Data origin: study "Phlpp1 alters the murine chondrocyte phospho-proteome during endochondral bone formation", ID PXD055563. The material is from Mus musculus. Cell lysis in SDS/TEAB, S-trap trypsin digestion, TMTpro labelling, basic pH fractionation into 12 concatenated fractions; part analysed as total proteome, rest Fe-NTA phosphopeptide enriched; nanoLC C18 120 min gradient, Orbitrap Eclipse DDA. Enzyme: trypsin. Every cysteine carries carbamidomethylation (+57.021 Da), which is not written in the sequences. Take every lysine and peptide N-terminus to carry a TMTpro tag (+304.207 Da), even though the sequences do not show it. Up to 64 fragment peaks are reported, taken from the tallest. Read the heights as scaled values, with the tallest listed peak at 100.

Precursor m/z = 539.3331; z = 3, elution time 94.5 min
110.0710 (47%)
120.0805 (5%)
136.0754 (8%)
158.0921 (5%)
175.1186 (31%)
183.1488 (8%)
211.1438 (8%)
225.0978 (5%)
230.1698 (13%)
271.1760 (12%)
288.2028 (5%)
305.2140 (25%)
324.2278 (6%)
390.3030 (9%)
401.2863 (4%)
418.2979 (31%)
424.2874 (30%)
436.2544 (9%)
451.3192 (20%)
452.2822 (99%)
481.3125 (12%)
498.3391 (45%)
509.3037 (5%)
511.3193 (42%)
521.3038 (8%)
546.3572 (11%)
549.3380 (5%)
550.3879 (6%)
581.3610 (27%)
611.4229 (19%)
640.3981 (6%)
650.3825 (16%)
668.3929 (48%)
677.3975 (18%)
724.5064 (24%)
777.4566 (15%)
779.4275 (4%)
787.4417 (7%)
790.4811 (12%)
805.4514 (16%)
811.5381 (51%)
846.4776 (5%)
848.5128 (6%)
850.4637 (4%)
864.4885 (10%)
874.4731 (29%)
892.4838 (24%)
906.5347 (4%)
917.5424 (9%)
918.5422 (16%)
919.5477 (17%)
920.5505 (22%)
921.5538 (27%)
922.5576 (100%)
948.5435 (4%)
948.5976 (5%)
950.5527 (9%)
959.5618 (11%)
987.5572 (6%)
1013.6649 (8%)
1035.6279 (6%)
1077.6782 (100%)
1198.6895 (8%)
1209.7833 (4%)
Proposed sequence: IYSHSLLPIIR, very strong, 99%
Mods: only the fixed ones; Elemental formula: C70[13C]7H127N17[15N]2O18; Theoretical neutral mass: 1614.9782 Da; Error: -0.5 ppm; Matched intensity: 48%; Cleavages seen: 10 of 10; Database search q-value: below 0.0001; Neutral mass: 1614.977 Da
Matched peaks:
imm H	110.0710
imm Y	136.0754
y1-17	158.0921
y1	175.1186
int(LP-28)	183.1488
int(LP)	211.1438
int(SH)	225.0978
y2-17	271.1760
y2	288.2028
intact tag	305.2140
int(LLP)	324.2278
a1	390.3030
y3	401.2863
b1	418.2979
y4-17	481.3125
y4	498.3391
b2	581.3610
y5	611.4229
a3	640.3981
b3-18	650.3825
b3	668.3929
y6	724.5064
a4	777.4566
b4-18	787.4417
b4	805.4514
y7	811.5381
a5	864.4885
b5-18	874.4731
b5	892.4838
y8	948.5976
b6-18	987.5572
y9	1035.6279
y10	1198.6895